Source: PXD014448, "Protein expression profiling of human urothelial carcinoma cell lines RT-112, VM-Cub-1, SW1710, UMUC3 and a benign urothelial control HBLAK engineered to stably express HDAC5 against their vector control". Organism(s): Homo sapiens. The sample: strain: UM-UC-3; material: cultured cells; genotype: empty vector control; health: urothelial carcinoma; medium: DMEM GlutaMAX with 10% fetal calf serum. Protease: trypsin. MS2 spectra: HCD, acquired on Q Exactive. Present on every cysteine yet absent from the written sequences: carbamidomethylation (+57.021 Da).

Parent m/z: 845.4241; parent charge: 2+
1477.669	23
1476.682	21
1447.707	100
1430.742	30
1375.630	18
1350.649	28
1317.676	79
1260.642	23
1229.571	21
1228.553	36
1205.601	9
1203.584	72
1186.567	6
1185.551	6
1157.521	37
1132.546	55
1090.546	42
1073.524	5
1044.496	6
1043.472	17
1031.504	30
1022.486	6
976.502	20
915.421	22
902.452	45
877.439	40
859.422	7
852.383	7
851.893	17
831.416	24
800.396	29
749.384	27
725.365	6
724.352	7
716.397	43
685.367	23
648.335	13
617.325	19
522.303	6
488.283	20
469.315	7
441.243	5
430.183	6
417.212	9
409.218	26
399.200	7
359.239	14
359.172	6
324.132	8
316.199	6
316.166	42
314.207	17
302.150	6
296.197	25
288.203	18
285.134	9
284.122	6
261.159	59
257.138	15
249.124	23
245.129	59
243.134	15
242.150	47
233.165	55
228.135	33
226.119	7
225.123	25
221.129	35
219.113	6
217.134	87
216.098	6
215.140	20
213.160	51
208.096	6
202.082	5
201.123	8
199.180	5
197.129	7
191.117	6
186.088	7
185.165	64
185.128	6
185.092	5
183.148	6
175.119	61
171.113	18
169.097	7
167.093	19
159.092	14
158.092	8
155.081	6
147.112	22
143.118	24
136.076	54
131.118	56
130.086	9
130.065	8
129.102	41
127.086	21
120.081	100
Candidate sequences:
- LQPFATEADVEEALR as its M+1 isotope (prob. 0.80)
- LQ[Deamidated]PFATEADVEEALR (prob. 0.10)
Either deamidation, or the instrument picked a heavier isotope.
Protein: DNA replication licensing factor MCM5 (MCM5, P33992) | Protein positions: 628-642 | Species: Homo sapiens | Neutral mass: 1688.834 Da (M+1 peak)
Matched peaks under the best match:
120.081,Imm-F
158.092,y1-NH3
175.119,y1
225.123,b2-NH3
242.150,b2
288.203,y2
316.166,internal PFA
359.239,y3
417.212,internal PFAT
488.283,y4
617.325,y5
716.397,y6
724.352,y13²⁺
831.416,y7
902.452,y8
1031.504,y9
1132.546,y10
1186.567,y11-NH3
1203.584,y11
1350.649,y12
1447.707,y13